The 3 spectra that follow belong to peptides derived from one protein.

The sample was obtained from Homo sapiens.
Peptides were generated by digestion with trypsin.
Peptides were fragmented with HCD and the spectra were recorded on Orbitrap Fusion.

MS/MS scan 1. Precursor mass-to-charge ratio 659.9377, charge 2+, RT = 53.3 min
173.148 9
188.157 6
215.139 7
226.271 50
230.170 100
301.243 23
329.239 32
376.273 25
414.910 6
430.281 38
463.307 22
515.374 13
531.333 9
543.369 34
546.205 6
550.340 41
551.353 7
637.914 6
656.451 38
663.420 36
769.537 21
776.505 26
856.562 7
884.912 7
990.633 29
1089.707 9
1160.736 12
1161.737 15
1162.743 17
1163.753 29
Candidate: [+229.1629]-VTLLLSSK[+229.1629]
Assignment confidence: 0.99
Peak annotations:
| m/z | ion |
|---|---|
| 230.170 | intact tag |
| 550.340 | y3+ |
| 656.451 | b4+ |
| 430.281 | b2+ |
| 663.420 | y4+ |
| 543.369 | b3+ |
| 329.239 | b1+ |
| 990.633 | y7+ |
| 776.505 | y5+ |
| 376.273 | y1+ |
| 301.243 | a1+ |
| 463.307 | y2+ |
| 769.537 | b5+ |
| 515.374 | a3+ |
| 215.139 | TL internal |
| 856.562 | b6+ |

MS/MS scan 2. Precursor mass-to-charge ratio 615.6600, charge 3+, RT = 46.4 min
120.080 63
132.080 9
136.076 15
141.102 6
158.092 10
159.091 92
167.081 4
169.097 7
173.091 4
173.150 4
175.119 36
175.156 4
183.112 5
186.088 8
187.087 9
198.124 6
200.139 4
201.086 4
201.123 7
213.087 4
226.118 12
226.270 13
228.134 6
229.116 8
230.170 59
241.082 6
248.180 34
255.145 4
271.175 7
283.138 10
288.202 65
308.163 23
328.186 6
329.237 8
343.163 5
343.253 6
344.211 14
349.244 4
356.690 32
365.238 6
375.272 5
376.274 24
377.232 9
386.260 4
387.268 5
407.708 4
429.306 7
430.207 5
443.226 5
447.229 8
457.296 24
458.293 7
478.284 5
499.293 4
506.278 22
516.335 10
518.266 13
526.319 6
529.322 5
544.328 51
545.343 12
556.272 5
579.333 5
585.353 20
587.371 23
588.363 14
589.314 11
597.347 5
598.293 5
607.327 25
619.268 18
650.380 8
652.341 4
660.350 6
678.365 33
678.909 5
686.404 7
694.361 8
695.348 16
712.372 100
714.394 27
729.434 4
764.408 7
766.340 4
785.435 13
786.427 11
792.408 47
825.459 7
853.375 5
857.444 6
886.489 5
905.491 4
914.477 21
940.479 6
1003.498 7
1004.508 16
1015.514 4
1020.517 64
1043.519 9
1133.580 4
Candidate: [+229.1629]-FETANLDIPPANASR
Assignment confidence: 0.99
Peak annotations:
| m/z | ion |
|---|---|
| 712.372 | y7+ |
| 1020.517 | b7+ |
| 120.080 | Imm-F |
| 230.170 | intact tag |
| 792.408 | b5+ |
| 175.119 | y1+ |
| 678.365 | b4+ |
| 356.690 | y7++ |
| 607.327 | b3+ |
| 308.163 | y6++ |
| 506.278 | b2+ |
| 695.348 | y7-NH3+ |
| 518.266 | y5+ |
| 589.314 | b3-H2O+ |
| 158.092 | y1-NH3+ |
| 283.138 | PAN internal |
| 447.229 | y4+ |
| 694.361 | y7-H2O+ |
| 825.459 | y8+ |
| 764.408 | a5+ |
| 1003.498 | b7-NH3+ |
| 940.479 | y9+ |
| 660.350 | b4-H2O+ |
| 478.284 | a2+ |
| 343.163 | NLD internal |
| 579.333 | a3+ |
| 598.293 | y6-NH3+ |
| 430.207 | y4-NH3+ |
| 905.491 | b6+ |
| 349.244 | a1+ |

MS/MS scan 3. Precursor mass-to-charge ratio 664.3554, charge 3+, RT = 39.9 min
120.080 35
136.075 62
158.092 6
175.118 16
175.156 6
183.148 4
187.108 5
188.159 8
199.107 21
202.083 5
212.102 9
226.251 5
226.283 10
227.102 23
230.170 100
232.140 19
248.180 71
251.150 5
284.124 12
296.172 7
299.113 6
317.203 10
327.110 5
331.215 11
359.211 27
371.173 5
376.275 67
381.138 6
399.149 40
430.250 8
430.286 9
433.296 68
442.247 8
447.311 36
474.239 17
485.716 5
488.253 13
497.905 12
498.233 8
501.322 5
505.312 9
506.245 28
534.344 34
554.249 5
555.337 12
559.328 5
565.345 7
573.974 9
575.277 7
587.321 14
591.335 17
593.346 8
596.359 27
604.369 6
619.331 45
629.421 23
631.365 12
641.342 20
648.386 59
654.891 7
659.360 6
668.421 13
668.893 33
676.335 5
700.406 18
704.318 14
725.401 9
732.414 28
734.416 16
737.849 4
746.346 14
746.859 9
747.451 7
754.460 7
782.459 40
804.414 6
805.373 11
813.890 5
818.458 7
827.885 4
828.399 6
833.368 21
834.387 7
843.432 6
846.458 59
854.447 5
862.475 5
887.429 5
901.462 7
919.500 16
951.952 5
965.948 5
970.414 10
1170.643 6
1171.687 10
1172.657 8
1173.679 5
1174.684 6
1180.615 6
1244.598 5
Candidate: [+229.1629]-EM[+15.9949]ILNPEGDVNSAK[+229.1629]
Assignment confidence: 0.99
Peak annotations:
| m/z | ion |
|---|---|
| 230.170 | intact tag |
| 376.275 | y1+ |
| 648.386 | y4+ |
| 846.458 | b5+ |
| 619.331 | b3+ |
| 782.459 | b5-CH4SO+ |
| 399.149 | PEGD internal |
| 447.311 | y2+ |
| 534.344 | y3+ |
| 506.245 | b2+ |
| 732.414 | b4+ |
| 359.211 | b1+ |
| 591.335 | a3+ |
| 919.500 | y7+ |
| 488.253 | M[+15.9949]ILN internal |
| 284.124 | PEG internal |
| 631.365 | y4-NH3+ |
| 331.215 | a1+ |
| 430.286 | y2-NH3+ |
| 442.247 | b2-CH4SO+ |
| 818.458 | a5+ |
| 747.451 | y5+ |
| 862.475 | y6+ |
| 1244.598 | b9+ |

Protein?
RNA-binding protein 12 (RBM12, Q9NTZ6).

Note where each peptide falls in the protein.
VTLLLSSK (69-76), FETANLDIPPANASR (90-104), EMILNPEGDVNSAK (530-543).

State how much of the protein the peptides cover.
Covered residues: 37/932 (4%).